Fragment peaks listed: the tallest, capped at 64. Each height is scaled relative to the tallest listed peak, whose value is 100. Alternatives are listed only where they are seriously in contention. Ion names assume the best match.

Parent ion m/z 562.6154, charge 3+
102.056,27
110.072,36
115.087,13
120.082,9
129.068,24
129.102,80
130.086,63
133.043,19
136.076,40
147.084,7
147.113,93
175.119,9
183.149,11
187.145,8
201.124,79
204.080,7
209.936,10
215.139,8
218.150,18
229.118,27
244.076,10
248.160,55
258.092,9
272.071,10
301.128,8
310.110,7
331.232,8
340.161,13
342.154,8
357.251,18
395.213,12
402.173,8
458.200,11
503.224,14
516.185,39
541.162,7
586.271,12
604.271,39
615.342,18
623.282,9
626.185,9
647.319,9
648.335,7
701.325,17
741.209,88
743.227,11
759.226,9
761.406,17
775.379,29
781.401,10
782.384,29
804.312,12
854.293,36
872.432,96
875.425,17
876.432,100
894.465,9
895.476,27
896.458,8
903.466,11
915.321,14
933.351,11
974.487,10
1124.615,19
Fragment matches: 872.432 y8 | 147.113 y1 | 129.102 y1-H2O | 130.086 y1-NH3 | 136.076 Imm-Y | 516.185 internal-PC[+57.0215]GSN | 604.271 b5 | 110.072 Imm-H | 775.379 y7 | 133.043 Imm-C(cam) | 615.342 y6 | 357.251 y3 | 701.325 b6 | 503.224 b4 | 340.161 b3 | 586.271 b5-H2O
Best candidate: TTHYTPIPC[+57.0215]GSNPLK
How sure: 0.99
Elemental formula: C74H116N20O23S
Mass error: +0.0 ppm
Bond coverage: 9 of 14
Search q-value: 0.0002
Protein: H/ACA ribonucleoprotein complex subunit DKC1 (Dkc1, P40615)

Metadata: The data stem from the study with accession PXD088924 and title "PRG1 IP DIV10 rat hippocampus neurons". Sample species: Rattus norvegicus. The sample: material: primary hippocampal neurons, immunoprecipitate; time: 10 days in vitro. Proteolysis was carried out with trypsin. The mass spectrometer used for acquisition was Q Exactive HF-X. The software merged each recognised isotope cluster into one peak at charge 1.